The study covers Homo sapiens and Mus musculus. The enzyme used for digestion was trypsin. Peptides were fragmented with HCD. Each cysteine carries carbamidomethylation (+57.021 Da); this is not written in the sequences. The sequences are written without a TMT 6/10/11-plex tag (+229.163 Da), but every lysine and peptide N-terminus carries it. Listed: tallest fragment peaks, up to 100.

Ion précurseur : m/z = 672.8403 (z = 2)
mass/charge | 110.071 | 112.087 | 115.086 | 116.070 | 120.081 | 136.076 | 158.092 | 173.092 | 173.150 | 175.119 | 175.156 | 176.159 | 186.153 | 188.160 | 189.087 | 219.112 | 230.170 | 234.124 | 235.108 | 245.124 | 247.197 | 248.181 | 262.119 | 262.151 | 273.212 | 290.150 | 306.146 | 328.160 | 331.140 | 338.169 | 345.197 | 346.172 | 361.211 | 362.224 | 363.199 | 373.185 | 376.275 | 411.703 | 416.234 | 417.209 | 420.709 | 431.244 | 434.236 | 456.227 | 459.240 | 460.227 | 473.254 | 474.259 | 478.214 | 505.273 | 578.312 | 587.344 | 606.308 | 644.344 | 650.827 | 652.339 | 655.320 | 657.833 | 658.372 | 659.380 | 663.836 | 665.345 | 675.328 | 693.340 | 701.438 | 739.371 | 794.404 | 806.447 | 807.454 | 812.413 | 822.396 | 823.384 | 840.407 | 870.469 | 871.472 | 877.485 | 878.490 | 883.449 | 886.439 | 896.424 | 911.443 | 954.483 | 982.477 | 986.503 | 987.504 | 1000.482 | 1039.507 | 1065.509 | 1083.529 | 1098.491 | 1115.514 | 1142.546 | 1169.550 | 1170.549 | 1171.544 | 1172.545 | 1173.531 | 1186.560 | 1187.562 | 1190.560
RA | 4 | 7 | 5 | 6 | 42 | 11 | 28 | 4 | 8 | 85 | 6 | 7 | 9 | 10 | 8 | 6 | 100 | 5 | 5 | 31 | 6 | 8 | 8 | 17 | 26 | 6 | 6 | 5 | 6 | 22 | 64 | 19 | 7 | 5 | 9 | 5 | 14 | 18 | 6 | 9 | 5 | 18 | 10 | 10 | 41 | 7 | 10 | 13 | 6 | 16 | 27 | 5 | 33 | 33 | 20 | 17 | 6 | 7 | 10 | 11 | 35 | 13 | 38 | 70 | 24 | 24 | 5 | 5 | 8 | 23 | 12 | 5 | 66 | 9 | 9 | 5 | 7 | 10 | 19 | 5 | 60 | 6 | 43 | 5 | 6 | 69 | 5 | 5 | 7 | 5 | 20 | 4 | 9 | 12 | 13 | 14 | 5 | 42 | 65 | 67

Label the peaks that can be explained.
whole tag at 230.170; y1 at 175.119; b4 at 693.340; y9 at 1000.482; b5 at 840.407; b1 at 345.197; b6 at 911.443; b7 at 982.477; immonium F at 120.081; b2 at 459.240; b4-H2O at 675.328; p-H2O^2+ at 663.836; b3 at 606.308; y2-NH3 at 245.124; y1-NH3 at 158.092; a3 at 578.312; y7 at 739.371; a5 at 812.413; y8 at 886.439; y3-NH3 at 346.172; a2 at 431.244; y6 at 652.339; y2 at 262.151; y5 at 505.273; a4 at 665.345; b5-H2O at 822.396; y4 at 434.236; a6 at 883.449; y4-NH3 at 417.209; y3 at 363.199; int. TS at 189.087; int. NF at 262.119; b8 at 1083.529; immonium R-NH3 at 112.087; int. FA at 219.112; a7 at 954.483; int. SFA at 306.146; int. FAA at 290.150; b8-H2O at 1065.509; int. NF-CO at 234.124; int. FS at 235.108; b5-NH3 at 823.384; int. AT at 173.092

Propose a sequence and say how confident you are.
1. DNFSFAATSR - 0.99

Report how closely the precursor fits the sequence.
-0.9 ppm, based on a calculated m/z of 672.8409.